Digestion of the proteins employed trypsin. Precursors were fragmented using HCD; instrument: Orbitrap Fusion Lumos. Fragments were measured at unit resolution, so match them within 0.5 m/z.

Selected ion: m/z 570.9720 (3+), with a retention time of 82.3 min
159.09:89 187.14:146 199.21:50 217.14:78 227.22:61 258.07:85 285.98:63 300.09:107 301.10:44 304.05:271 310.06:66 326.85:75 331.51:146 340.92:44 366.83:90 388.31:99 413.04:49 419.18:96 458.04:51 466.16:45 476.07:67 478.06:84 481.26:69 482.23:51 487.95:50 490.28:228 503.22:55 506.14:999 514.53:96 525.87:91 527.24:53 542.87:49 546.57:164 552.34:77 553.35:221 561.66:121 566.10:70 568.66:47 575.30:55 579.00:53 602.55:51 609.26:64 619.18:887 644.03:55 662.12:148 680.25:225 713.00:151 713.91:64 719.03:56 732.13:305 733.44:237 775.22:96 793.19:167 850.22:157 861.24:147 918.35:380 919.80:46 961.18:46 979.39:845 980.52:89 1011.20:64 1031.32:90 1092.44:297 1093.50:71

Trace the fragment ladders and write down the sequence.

The uncharged mass of the precursor at m/z 570.9720 (3+) is 1709.894 Da.

From the C-terminus, the y series, with water plus one proton (19.018) as its origin:
y2 304.05: +285.03 = a gap that may be C(+125.05) + G, or E + R, or V + W (this step gives no order)
y3 419.18: +115.13 = D
y4 506.14: +86.96 = S
y5 619.18: +113.04 = L/I
y6 732.13: +112.95 = L/I
y7 861.24: +129.11 = E
y8 918.35: +57.11 = G
y9 1031.32: +112.97 = L/I
The gap from the last y ion to the whole peptide (MH+) is 679.58, which corresponds to a gap, not read here

b ladder, starting at 1.007 for a proton, read from the N-terminus:
b(n) 478.06: +477.05 = a gap, not read here
b(n) 680.25: +202.19 = a gap that may be A + M, or D + S, or T + T (this step gives no order)
b(n) 793.19: +112.94 = L/I
b(n) 850.22: +57.03 = G
b(n) 979.39: +129.17 = E
b(n) 1092.44: +113.05 = L/I

Putting the steps together: (477.05 Da)(202.19 Da)LGELLSD(285.03 Da). This is not a full sequence. L = Leu or Ile.

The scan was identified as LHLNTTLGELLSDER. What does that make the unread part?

477.05: LHLN, 477.270 by calculation
202.19: TT, 202.095 by calculation
285.03: ER, 285.144 by calculation
Calculated mass 1709.895 Da; observed 1709.894 Da.

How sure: very strong, 99%
Ions assigned:
285.98 → y2-H2O
304.05 → y2
310.06 → y5²⁺
366.83 → y6²⁺
388.31 → b7-H2O²⁺
419.18 → y3
478.06 → b4
481.26 → b9-H2O²⁺
490.28 → b9²⁺
506.14 → y4
546.57 → b10²⁺
619.18 → y5
680.25 → b6
732.13 → y6
793.19 → b7
850.22 → b8
861.24 → y7
918.35 → y8
979.39 → b9
980.52 → b9+i
1031.32 → y9
1092.44 → b10
1093.50 → b10+i